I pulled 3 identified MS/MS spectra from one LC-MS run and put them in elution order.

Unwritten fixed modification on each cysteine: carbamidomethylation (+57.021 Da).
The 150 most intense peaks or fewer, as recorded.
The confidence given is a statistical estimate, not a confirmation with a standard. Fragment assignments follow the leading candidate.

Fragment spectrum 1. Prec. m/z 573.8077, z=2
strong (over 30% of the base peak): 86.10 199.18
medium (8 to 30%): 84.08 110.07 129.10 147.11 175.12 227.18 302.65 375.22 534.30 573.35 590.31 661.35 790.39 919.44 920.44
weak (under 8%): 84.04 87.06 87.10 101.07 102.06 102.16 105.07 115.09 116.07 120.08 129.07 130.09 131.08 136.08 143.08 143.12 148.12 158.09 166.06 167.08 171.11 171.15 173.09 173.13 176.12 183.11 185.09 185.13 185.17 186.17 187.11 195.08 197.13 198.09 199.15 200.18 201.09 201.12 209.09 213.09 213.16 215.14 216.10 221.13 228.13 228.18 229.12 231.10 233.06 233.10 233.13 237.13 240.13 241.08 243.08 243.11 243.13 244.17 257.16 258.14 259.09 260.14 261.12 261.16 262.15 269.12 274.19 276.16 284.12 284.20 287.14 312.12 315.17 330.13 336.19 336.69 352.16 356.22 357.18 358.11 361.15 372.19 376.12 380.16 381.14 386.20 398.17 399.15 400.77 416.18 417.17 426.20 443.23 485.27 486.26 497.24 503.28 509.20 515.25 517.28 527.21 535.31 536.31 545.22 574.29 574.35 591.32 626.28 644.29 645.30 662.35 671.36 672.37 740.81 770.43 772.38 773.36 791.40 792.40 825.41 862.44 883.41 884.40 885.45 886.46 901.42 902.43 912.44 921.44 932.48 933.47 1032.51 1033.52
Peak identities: 147.11: y1, 276.16: y2, 375.22: y3, 503.28: y4, 590.31: y5, 661.35: y6, 790.39: y7, 919.44: y8, 1032.51: y9, 227.18: b2, 356.22: b3, 129.10: y1-H2O, 130.09: y1-NH3, 258.14: y2-H2O, 485.27: y4-H2O, 486.26: y4-NH3, 772.38: y7-H2O, 901.42: y8-H2O, 199.18: a2, 173.09: internal EA-CO, 198.09: internal SQ-H2O, 201.09: internal EA, 201.12: internal VE-CO, 215.14: internal LE-CO, 216.10: internal SQ, 228.13: internal QV, 229.12: internal VE, 231.10: internal EE-CO, 241.08: internal EE-H2O, 243.13: internal LE, 259.09: internal EE, 269.12: internal ASQ-H2O, 287.14: internal ASQ, 312.12: internal EEA-H2O, 315.17: internal SQV, 330.13: internal EEA, 357.18: internal QVE, 386.20: internal ASQV, 416.18: internal EASQ, 84.04: immonium E-H2O, 84.08: immonium K-NH3, 86.10: immonium L/I, 101.07: immonium Q, 102.06: immonium E, 87.10: immonium L/I isotope, 148.12: y1 isotope, 200.18: a2 isotope, 228.18: b2 isotope, 591.32: y5 isotope, 662.35: y6 isotope, 791.40: y7 isotope, 792.40: y7 2nd isotope, 902.43: y8-H2O isotope, 920.44: y8 isotope, 921.44: y8 2nd isotope, 1033.52: y9 isotope
Peptide call: LLEEASQVEK via the M+1 peak [almost certain, 99%]

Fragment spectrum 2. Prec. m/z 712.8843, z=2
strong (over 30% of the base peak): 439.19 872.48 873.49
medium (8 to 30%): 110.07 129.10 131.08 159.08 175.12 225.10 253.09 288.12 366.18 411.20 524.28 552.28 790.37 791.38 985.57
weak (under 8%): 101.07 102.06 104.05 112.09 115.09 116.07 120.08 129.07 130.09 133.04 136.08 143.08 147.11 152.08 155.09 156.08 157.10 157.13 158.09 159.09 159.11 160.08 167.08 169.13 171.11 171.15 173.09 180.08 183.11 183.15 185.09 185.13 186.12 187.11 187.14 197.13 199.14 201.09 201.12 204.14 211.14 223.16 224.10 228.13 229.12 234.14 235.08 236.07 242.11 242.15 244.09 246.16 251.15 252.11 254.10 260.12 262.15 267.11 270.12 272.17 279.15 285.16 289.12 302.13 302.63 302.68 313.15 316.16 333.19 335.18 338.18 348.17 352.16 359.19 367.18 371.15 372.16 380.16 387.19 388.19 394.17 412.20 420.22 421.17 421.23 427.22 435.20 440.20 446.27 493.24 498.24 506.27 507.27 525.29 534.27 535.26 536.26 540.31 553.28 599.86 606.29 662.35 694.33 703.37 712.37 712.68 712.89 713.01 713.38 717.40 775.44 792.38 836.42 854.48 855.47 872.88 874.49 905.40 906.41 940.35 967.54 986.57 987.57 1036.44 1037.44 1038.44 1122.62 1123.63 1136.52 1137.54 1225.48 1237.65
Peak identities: 175.12: y1, 246.16: y2, 333.19: y3, 446.27: y4, 662.35: y6, 775.44: y7, 872.48: y8, 985.57: y9, 1122.62: y10, 1237.65: y11, 187.11: b2, 302.13: b3, 439.19: b4, 552.28: b5, 158.09: y1-NH3, 316.16: y3-NH3, 854.48: y8-H2O, 534.27: b5-H2O, 159.11: a2, 411.20: a4, 524.28: a5, 131.08: internal SA-CO, 159.08: internal SA, 183.11: internal IS-H2O, 183.15: internal LP-CO, 201.12: internal IS, 211.14: internal LP, 223.16: internal HL-CO, 225.10: internal DH-CO, 251.15: internal HL, 253.09: internal DH, 352.16: internal VDH, 366.18: internal DHL, 427.22: internal PISE, 540.31: internal PISEI, 102.06: immonium E, 110.07: immonium H, 112.09: immonium R-NH3, 160.08: internal SA isotope, 254.10: internal DH isotope, 367.18: internal DHL isotope, 412.20: a4 isotope, 440.20: b4 isotope, 525.29: a5 isotope, 553.28: b5 isotope, 873.49: y8 isotope, 874.49: y8 2nd isotope, 986.57: y9 isotope, 1123.63: y10 isotope
Peptide call: SVDHLPISEISAR via the M+1 peak [almost certain, 99%]

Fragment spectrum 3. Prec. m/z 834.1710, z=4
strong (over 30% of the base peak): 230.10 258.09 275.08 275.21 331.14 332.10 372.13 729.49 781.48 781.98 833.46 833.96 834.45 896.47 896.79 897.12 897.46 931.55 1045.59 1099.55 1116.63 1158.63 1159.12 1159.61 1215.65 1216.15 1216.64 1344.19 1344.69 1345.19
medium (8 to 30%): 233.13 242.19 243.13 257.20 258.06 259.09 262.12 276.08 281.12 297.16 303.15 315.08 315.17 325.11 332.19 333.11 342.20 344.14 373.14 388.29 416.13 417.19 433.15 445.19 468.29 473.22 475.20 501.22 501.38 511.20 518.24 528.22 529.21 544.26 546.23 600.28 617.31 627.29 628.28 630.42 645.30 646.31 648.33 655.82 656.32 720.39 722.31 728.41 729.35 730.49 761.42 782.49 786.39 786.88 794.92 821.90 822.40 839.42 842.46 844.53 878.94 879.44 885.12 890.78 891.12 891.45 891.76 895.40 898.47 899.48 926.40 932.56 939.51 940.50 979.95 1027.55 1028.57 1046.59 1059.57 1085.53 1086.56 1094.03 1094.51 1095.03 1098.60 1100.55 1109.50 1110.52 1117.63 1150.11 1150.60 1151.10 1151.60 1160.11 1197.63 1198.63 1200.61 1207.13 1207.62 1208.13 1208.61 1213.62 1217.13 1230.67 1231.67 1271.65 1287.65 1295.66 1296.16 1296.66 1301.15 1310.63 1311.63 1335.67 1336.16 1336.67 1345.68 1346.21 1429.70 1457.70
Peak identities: 275.21: y2, 388.29: y3, 501.38: y4, 630.42: y5, 729.49: y6, 844.53: y7, 931.55: y8, 1045.59: y9, 1116.63: y10, 1230.67: y11, 794.92: y14 2+, 1059.57: y18 2+, 1158.63: y20 2+, 1215.65: y21 2+, 1295.66: y22 2+, 1344.19: y23 2+, 896.47: y23 3+, 315.17: b3, 475.20: b4, 645.30: b6, 257.20: y2-H2O, 1028.57: y9-NH3, 1213.62: y11-NH3, 1150.11: y20-NH3 2+, 1207.13: y21-NH3 2+, 1335.67: y23-NH3 2+, 297.16: b3-H2O, 627.29: b6-H2O, 628.28: b6-NH3, 617.31: a6, 331.14: internal CGL, 332.10: internal NCG, 342.20: internal VEL, 372.13: internal PCN, 433.15: internal TNCG, 445.19: internal NCGL, 468.29: internal PTLR, 473.22: internal PNFN, 544.26: internal PNFNA, 728.41: internal PTLRPY, 333.11: internal NCG isotope, 373.14: internal PCN isotope, 646.31: b6 isotope, 730.49: y6 isotope, 896.79: y23 3+ isotope, 897.12: y23 3+ 2nd isotope, 897.46: y23 3+ 3rd isotope, 932.56: y8 isotope, 1046.59: y9 isotope, 1117.63: y10 isotope, 1159.12: y20 2+ isotope, 1159.61: y20 2+ 2nd isotope, 1160.11: y20 2+ 3rd isotope, 1207.62: y21-NH3 2+ isotope, 1208.13: y21-NH3 2+ 2nd isotope, 1216.15: y21 2+ isotope, 1216.64: y21 2+ 2nd isotope, 1231.67: y11 isotope, 1296.16: y22 2+ isotope, 1296.66: y22 2+ 2nd isotope, 1336.16: y23-NH3 2+ isotope, 1336.67: y23-NH3 2+ 2nd isotope, 1344.69: y23 2+ isotope, 1345.19: y23 2+ 2nd isotope, 1345.68: y23 2+ 3rd isotope
Peptide call: VTNCGLPCNPTLRPYPNFNANSDVELLKK via the M+2 peak [almost certain, 99%]

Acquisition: Sample organism: Echinococcus multilocularis. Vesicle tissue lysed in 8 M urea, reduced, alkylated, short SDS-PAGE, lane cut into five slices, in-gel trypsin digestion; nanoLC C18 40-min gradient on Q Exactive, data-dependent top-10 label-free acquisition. Recorded for this sample: material: metacestode vesicle tissue; method: nanoLC C18, Q Exactive, data-dependent label-free. Protein digestion was performed with trypsin. Fragmentation was done with HCD.